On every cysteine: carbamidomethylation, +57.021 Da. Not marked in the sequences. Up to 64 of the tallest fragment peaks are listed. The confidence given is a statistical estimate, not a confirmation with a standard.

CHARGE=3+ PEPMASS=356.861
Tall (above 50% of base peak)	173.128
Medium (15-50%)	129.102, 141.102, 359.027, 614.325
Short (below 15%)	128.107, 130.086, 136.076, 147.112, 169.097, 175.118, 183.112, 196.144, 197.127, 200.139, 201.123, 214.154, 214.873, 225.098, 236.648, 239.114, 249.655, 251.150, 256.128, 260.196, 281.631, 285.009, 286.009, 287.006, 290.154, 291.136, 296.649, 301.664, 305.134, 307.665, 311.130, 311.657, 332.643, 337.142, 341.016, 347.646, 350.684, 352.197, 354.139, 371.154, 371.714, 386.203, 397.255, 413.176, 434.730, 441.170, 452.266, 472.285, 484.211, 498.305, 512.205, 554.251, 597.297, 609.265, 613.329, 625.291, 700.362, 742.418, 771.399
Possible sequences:
1. SLPASDTHLK: secure
Modified residues: none
Theoretical neutral mass: 1067.5611 Da
Intensity explained: 50%
Bonds covered: 8 of 9
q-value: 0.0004
Residues the ladder does not order: S1-L2
Fragment assignments: 147.11 [y1]; 260.20 [y2]; 397.26 [y3]; 498.31 [y4]; 249.66 [y4^2+]; 613.33 [y5]; 700.36 [y6]; 350.68 [y6^2+]; 771.40 [y7]; 386.20 [y7^2+]; 434.73 [y8^2+]; 290.15 [y8^3+]; 201.12 [b2]; 129.10 [y1-H2O]; 130.09 [y1-NH3]; 183.11 [b2-H2O]; 173.13 [a2]; 256.13 [internal PAS]; 352.20 [internal THL]; 354.14 [internal DTH]; 371.15 [internal PASD]; 441.17 [internal SDTH]; 609.27 [internal PASDTH]

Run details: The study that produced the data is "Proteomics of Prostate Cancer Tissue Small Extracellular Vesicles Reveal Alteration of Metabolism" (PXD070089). The sample originates from Mus musculus. Experimental condition: material: prostate tissue small extracellular vesicles; extract: ultracentrifugation with iodixanol density cushion. Digested with trypsin. Fragmentation by HCD; spectra measured on Q Exactive HF.